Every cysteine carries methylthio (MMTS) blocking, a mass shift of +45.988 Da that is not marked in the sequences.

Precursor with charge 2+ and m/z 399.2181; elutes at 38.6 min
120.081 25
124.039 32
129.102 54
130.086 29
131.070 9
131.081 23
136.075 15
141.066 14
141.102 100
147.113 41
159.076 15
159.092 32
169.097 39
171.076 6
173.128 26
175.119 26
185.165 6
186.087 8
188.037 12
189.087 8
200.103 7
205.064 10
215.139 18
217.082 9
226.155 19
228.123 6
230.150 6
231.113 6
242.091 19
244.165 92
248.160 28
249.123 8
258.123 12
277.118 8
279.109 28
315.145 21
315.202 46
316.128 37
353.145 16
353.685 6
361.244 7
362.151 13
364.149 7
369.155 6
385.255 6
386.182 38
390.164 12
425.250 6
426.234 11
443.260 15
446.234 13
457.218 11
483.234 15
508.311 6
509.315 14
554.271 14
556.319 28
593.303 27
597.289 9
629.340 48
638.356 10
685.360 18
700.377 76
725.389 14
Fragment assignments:
147.113 → y1 +K
244.165 → y2 +P
315.202 → y3 +A
443.260 → y4 +Q
629.340 → y5 +W
700.377 → y6 +A
169.097 → b2 +PA
483.234 → b4 +WQ
554.271 → b5 +A
129.102 → y1-18
130.086 → y1-17
226.155 → y2-18
425.250 → y4-18
426.234 → y4-17
141.102 → a2
200.103 → int. QA
258.123 → int. AW
315.145 → int. WQ
386.182 → int. AWQ
457.218 → int. AWQA
159.092 → imm W
Proposed peptide: PAWQAPK
Confidence: very strong, 99%
Modifications: none | Chemical formula: C38H56N10O9 | Calculated monoisotopic mass: 796.4232 Da | Intensity explained: 54% | Bonds covered: 6 of 6 | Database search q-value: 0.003 | Protein match: CCHC-type domain-containing protein (Mp_4g09180, A0AAF6B802) | Location: 416-422 | Protein's organism: Marchantia polymorpha | Precursor neutral mass: 796.422 Da | Residues whose order the peaks leave open: none

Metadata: Species of origin: Marchantia polymorpha. Proteolysis: trypsin. Fragmentation was carried out by HCD, with Orbitrap Exploris 480 as the instrument.